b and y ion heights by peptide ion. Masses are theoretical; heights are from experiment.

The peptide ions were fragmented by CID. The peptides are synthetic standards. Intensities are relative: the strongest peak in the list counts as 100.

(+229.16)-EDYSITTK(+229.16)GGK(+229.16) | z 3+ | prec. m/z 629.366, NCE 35
188.642|2 <y1^2>
359.213|14 <b1>
376.276|11 <y1>
424.292|15 <y4^2>
433.297|10 <y2>
474.240|100 <b2>
490.319|37 <y3>
525.340|42 <y6^2>
581.882|14 <y7^2>
637.303|9 <b3>
698.890|29 <b8^2>
706.929|99 <y9^2>
724.335|18 <b4>
727.401|10 <b9^2>
755.911|11 <b10^2>
764.443|50 <y10^2>
837.419|13 <b5>
847.577|9 <y4>
938.467|5 <b6>
948.624|5 <y5>
1039.515|3 <b7>
1049.672|5 <y6>

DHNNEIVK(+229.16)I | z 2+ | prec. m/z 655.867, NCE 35
253.093|15 <b2>
351.260|1 <y4^2>
362.156|1 <b6^2>
367.136|6 <b3>
411.691|1 <b7^2>
472.803|2 <y6^2>
481.179|6 <b4>
489.360|29 <y2>
529.824|3 <y7^2>
588.428|33 <y3>
590.320|100 <b8^2>
598.353|47 <y8^2>
610.222|27 <b5>
701.512|22 <y4>
723.306|19 <b6>
822.374|14 <b7>
830.555|8 <y5>
944.598|12 <y6>
1058.641|22 <y7>

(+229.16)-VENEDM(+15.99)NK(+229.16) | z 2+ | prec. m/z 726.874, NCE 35
329.239|12 <b1>
376.276|12 <y1>
458.281|23 <b2>
490.319|8 <y2>
572.324|4 <b3>
637.354|58 <y3>
701.367|19 <b4>
752.381|8 <y4>
816.394|100 <b5>
881.424|4 <y5>
963.429|4 <b6>
995.467|15 <y6>
1077.472|8 <b7>
1124.509|8 <y7>

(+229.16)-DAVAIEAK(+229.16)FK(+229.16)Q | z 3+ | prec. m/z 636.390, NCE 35
345.197|42 <b1>
416.234|36 <b2>
504.334|38 <y2>
515.303|56 <b3>
540.352|100 <y5^2>
586.340|53 <b4>
604.874|38 <y6^2>
628.884|13 <b8^2>
651.403|36 <y3>
661.416|27 <y7^2>
696.934|38 <y8^2>
699.424|38 <b5>
702.419|33 <b9^2>
746.469|44 <y9^2>
781.987|91 <y10^2>
828.466|58 <b6>
881.048|9 <b10^2>
899.504|11 <b7>
1008.661|9 <y4>
1079.698|7 <y5>
1208.740|7 <y6>
1321.824|2 <y7>

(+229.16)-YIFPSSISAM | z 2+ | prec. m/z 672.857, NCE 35
308.127|30 <y3>
506.318|30 <b2>
508.244|10 <y5>
653.386|80 <b3>
692.328|50 <y7>
837.471|20 <b5>
839.397|30 <y8>
924.503|30 <b6>
1037.587|100 <b7>
1124.619|30 <b8>

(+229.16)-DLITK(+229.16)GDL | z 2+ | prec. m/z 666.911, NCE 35
345.197|11 <b1>
458.281|10 <b2>
515.339|12 <b5^2>
543.850|6 <b6^2>
571.365|10 <b3>
601.363|100 <b7^2>
661.408|1 <y4>
672.413|1 <b4>
762.456|12 <y5>
875.540|8 <y6>
988.624|10 <y7>

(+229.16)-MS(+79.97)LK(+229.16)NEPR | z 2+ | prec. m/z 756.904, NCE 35
272.172|100 <y2>
361.211|17 <b1>
401.214|7 <y3>
436.761|1 <y5^2>
493.303|4 <y6^2>
515.257|17 <y4>
528.209|17 <b2>
576.802|2 <y7^2>
621.322|10 <b6^2>
641.293|7 <b3>
669.848|7 <b7^2>
872.515|19 <y5>
985.599|47 <y6>
998.551|12 <b4>
1112.594|9 <b5>
1152.598|5 <y7>
1241.636|75 <b6>
1338.689|3 <b7>

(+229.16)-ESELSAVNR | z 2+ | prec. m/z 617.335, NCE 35
175.119|5 <y1>
230.137|27 <y4^2>
289.162|4 <y2>
330.195|2 <y6^2>
359.213|38 <b1>
388.230|8 <y3>
446.245|19 <b2>
459.267|13 <y4>
546.299|25 <y5>
575.287|92 <b3>
659.383|85 <y6>
688.371|44 <b4>
775.404|50 <b5>
788.426|21 <y7>
846.441|98 <b6>
875.458|100 <y8>
945.509|75 <b7>
1059.552|60 <b8>

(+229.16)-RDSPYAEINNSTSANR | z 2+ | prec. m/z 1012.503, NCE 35
289.162|1 <y2>
360.199|2 <y3>
386.271|14 <b1>
447.231|3 <y4>
501.298|57 <b2>
548.279|4 <y5>
588.330|9 <b3>
635.311|9 <y6>
638.330|1 <b9^2>
670.315|3 <y12^2>
685.383|1 <b4>
695.352|3 <b10^2>
738.868|2 <b11^2>
749.354|12 <y7>
762.358|1 <y14^2>
789.391|5 <b12^2>
832.908|5 <b13^2>
848.446|7 <b5>
863.397|9 <y8>
868.426|6 <b14^2>
919.484|11 <b6>
925.448|28 <b15^2>
976.481|39 <y9>
1048.526|35 <b7>
1105.523|5 <y10>
1161.610|7 <b8>
1176.560|5 <y11>
1275.653|10 <b9>
1339.624|3 <y12>
1389.696|9 <b10>
1436.676|25 <y13>
1476.728|4 <b11>
1523.708|100 <y14>
1577.776|3 <b12>
1638.735|23 <y15>
1664.808|2 <b13>
1735.845|3 <b14>
1849.888|14 <b15>